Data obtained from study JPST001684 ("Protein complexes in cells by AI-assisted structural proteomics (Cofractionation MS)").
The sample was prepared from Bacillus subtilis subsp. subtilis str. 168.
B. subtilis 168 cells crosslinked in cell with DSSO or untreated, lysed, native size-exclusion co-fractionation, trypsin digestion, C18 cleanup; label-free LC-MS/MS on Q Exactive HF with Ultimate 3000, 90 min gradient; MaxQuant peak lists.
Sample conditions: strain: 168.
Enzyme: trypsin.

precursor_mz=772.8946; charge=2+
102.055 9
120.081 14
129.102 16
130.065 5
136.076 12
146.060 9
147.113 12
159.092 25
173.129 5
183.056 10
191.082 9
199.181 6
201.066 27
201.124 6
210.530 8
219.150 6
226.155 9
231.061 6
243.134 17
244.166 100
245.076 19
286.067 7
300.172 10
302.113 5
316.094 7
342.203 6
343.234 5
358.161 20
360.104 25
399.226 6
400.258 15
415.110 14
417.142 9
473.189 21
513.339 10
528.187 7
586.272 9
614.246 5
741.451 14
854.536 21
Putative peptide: not identified
Observed mass: 1543.775 Da